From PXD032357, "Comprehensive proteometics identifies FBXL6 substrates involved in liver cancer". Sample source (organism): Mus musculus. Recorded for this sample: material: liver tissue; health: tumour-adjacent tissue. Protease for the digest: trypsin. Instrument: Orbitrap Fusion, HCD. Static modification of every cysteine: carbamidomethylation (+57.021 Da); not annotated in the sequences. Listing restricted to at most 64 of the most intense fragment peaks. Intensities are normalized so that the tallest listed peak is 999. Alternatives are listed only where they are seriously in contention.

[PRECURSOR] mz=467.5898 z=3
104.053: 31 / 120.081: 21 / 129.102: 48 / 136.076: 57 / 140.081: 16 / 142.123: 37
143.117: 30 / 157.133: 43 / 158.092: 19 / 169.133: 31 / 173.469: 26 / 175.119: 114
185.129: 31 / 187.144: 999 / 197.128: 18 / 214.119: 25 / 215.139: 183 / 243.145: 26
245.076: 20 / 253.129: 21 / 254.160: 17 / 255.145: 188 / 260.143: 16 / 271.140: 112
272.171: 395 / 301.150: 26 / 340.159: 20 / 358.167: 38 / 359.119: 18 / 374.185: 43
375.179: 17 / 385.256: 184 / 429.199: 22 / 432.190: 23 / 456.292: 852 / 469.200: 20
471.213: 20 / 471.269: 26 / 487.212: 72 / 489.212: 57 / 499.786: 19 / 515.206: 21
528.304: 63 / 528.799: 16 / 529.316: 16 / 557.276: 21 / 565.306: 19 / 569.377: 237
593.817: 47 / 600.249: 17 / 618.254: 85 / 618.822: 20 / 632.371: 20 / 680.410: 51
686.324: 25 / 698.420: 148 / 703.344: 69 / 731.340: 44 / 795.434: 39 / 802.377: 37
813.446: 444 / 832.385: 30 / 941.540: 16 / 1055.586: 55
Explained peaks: 187.14 [a2], 456.29 [y4], 813.45 [y7], 272.17 [y2], 569.38 [y5], 255.15 [y2-NH3], 385.26 [y3], 215.14 [b2], 698.42 [y6], 175.12 [y1], 618.25 [int. MK[GG]DE], 487.21 [int. K[GG]DE], 703.34 [b5], 489.21 [int. MK[GG]D], 1055.59 [y8], 680.41 [y6-H2O], 593.82 [y9 2+], 374.19 [int. MK[GG]], 157.13 [int. IA-CO], 795.43 [y7-H2O], 185.13 [int. IA], 104.05 [M immonium], 832.39 [b6], 686.32 [b5-NH3], 429.20 [int. DEIA], 245.08 [int. DE], 158.09 [y1-NH3], 197.13 [b2-H2O], 254.16 [y2-H2O]
First choice: TIMK[GG]DEIAIPR
P(correct): 0.99
PTMs: a diglycine remnant of ubiquitin on K4
Calculated mass: 1399.7493 Da
Precursor mass error: -1.3 ppm
Bond coverage: 9 of 10
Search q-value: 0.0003
From protein: Solute carrier family 22 (organic cation transporter), member 26 (Slc22a26, Q91WJ2)
Taxon: Mus musculus
Observed mass: 1399.748 Da
Residues the ladder does not order: T1-I2